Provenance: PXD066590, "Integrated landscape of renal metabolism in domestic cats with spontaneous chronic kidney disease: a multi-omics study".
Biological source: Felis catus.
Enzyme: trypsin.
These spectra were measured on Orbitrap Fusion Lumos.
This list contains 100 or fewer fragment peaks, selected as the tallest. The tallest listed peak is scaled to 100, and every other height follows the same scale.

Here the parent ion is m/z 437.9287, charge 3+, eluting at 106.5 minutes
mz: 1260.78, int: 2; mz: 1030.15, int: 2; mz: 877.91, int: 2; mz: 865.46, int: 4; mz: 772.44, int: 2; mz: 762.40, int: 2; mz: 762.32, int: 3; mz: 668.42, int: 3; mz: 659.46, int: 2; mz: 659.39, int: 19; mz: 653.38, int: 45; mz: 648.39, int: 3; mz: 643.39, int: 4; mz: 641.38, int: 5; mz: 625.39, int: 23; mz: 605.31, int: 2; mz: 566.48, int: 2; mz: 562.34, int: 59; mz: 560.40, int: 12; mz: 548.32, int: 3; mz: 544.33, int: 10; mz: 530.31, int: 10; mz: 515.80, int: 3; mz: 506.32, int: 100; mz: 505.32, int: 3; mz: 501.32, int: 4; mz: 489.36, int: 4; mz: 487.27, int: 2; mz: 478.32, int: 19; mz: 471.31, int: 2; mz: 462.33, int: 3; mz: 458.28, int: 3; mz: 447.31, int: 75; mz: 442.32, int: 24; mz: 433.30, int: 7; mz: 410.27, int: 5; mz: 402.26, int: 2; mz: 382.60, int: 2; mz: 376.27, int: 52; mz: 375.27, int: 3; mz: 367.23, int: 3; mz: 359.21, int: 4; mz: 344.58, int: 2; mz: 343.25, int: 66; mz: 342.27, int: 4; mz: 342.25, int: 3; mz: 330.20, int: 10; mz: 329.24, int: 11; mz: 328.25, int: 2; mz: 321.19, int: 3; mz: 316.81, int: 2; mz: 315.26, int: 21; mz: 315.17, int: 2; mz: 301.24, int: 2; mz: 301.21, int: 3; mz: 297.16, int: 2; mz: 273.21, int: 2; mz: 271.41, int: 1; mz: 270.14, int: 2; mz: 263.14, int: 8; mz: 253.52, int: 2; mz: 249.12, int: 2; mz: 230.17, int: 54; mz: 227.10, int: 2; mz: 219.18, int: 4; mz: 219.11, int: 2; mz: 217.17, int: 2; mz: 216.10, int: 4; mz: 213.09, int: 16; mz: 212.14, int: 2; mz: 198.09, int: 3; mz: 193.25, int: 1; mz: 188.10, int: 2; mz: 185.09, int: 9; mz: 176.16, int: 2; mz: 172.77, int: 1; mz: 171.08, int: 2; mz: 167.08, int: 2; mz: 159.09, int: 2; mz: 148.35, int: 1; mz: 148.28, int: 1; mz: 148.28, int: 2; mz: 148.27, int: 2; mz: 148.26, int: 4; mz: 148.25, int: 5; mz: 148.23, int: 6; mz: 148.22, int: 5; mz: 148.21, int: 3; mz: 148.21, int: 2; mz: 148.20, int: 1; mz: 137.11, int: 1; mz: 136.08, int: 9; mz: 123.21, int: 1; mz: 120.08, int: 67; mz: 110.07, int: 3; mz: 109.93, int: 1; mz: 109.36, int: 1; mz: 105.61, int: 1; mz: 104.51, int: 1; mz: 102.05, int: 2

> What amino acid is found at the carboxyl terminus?
Lysine (K).

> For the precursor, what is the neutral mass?
M = (m/z − 1.00728) × 3 = 1310.764 Da.

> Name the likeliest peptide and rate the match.
(+229.16)-IYFPDAK(+229.16)
Estimated probability: 0.99

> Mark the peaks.
y1 +K(+229.16) 376.27 | y2 +A 447.31 | y3 +D 562.34 | y4 +P 659.39 | y4++ 330.20 | b1 +(+229.16)-I 343.25 | b2 +Y 506.32 | b3 +F 653.38 | b5 +PD 865.46 | y3-H2O 544.33 | y4-H2O 641.38 | y4-H2O++ 321.19 | a1 315.26 | a2 478.32 | a3 625.39 | int(PD-CO) 185.09 | int(PD) 213.09 | imm. F 120.08 | imm. Y 136.08 | whole tag 230.17